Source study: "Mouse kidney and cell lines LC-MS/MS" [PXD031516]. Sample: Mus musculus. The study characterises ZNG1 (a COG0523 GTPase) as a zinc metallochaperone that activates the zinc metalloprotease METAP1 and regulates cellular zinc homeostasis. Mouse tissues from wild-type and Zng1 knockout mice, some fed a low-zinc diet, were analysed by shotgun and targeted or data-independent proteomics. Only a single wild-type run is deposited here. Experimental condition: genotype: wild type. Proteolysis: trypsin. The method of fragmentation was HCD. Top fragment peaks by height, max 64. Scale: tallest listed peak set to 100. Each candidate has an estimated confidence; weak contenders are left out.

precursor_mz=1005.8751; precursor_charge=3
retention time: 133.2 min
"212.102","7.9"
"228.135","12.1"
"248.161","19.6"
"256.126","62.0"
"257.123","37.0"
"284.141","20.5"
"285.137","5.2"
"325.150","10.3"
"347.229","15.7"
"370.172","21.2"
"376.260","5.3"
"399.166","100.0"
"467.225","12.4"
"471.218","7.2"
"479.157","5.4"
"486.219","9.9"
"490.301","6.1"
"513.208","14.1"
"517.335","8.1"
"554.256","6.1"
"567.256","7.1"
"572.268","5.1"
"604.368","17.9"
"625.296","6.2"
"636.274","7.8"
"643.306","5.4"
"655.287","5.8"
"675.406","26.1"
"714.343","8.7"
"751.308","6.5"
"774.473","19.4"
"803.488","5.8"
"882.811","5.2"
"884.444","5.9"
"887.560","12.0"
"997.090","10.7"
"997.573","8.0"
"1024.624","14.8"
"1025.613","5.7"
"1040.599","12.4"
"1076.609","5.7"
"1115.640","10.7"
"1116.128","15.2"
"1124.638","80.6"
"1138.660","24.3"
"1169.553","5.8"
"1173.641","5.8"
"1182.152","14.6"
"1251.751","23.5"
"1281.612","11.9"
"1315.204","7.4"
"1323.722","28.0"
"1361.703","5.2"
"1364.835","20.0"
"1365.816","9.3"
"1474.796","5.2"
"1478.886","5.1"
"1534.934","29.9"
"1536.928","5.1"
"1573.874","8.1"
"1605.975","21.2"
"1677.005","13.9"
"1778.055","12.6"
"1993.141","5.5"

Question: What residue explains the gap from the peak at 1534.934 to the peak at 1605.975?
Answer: Subtraction gives 71.041, which matches the residue mass of alanine (A) (71.037).

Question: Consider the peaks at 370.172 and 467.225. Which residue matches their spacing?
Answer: A residue mass of 97.053, that of proline (P), matches the observed gap of 97.053.

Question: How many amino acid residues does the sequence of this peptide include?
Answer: Residues: 30.

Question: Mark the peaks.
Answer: 248.161 (y2 +TK) | 347.229 (y3 +V) | 517.335 (y5 +GI) | 604.368 (y6 +S) | 675.406 (y7 +A) | 774.473 (y8 +V) | 887.560 (y9 +L) | 1024.624 (y10 +H) | 1138.660 (y11 +N) | 1251.751 (y12 +L) | 1364.835 (y13 +L) | 1534.934 (y15 +GL) | 1605.975 (y16 +A) | 803.488 (y16²⁺) | 1677.005 (y17 +A) | 1778.055 (y18 +T) | 1993.141 (y20 +SQ) | 1040.599 (y21²⁺ +S) | 1124.638 (y23²⁺ +PA) | 1182.152 (y24²⁺ +D) | 1323.722 (y26²⁺ +PW) | 256.126 (b3 +(ac)-AAA) | 370.172 (b4 +N) | 467.225 (b5 +P) | 1115.640 (y23-H2O²⁺) | 1116.128 (y23-NH3²⁺) | 1173.641 (y24-NH3²⁺) | 1315.204 (y26-NH3²⁺) | 636.274 (b6-NH3) | 751.308 (b7-NH3) | 228.135 (a3) | 212.102 (int(NP)) | 257.123 (int(AAN)) | 284.141 (int(PW)) | 399.166 (int(PWD)) | 471.218 (int(PASSQ)) | 513.208 (int(NPWD)) | 567.256 (int(PWDPA)) | 572.268 (int(PASSQT))

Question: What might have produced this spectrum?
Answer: (ac)-AAANPWDPASSQTAAGLLLNHLVASGIVTK (90%)

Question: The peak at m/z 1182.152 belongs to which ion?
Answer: The ion at m/z 1182.152 is y24²⁺, corresponding to the last 24 residues (DPASSQTAAGLLLNHLVASGIVTK), charge 2+.

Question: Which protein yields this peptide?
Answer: HAUS augmin-like complex subunit 2 (Haus2, Q9CQS9), residues 2 to 31.

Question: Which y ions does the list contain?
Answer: y2, y3, y5, y6, y7, y8, y9, y10, y11, y12, y13, y15, y16, y17, y18, y20, y21, y23, y24 and y26.